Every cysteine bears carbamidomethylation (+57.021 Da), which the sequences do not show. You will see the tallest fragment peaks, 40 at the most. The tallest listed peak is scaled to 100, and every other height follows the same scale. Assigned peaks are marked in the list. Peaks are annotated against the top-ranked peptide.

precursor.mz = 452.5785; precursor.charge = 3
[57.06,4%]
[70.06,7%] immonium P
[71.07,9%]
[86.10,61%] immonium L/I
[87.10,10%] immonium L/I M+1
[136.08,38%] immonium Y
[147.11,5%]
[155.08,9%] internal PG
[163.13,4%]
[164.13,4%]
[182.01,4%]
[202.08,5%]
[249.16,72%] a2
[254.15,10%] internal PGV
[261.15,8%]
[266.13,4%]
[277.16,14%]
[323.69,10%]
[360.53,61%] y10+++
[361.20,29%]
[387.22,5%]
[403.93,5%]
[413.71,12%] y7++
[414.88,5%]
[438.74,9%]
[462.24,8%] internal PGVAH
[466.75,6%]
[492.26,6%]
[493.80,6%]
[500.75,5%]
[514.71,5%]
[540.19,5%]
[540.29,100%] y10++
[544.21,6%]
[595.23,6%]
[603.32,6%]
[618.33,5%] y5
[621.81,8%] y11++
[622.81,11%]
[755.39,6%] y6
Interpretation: IYPGVAHGWTVR, highly likely
Theoretical neutral mass: 1354.7146 Da
Explained intensity: 69%
Cleavages seen: 5 of 11
From protein: Dienelactone hydrolase domain-containing protein (L484_010046, W9RU12)
Residues: 488-499
Residues whose order the peaks leave open: P3-V5, G8-R12

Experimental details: This sample is of Morus alba origin. Enzyme used for proteolysis: trypsin. Precursors were fragmented using CID; instrument: 6550 iFunnel Q-TOF LC/MS.